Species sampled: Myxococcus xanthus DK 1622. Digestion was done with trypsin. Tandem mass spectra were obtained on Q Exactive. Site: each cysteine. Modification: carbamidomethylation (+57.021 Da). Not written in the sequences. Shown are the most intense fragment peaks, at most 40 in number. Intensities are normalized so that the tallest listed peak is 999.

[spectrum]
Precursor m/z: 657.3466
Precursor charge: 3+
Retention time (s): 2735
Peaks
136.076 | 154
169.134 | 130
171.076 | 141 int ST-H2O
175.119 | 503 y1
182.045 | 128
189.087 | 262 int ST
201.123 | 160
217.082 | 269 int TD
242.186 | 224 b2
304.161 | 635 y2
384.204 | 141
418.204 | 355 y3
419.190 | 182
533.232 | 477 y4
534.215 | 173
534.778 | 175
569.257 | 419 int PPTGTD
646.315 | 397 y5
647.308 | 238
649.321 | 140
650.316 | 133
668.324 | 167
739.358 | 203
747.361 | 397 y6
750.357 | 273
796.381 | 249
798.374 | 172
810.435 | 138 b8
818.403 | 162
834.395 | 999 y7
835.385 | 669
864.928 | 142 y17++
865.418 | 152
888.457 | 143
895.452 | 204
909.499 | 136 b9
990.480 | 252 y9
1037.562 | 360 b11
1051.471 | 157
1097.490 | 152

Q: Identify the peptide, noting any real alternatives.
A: LKPPTGTDVAGVSTLDNER 99%

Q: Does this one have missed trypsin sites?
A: None.

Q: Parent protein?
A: D-aminopeptidase (dmpA, Q1D8F1), residues 344 to 362.

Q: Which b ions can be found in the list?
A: b2, b8, b9 and b11.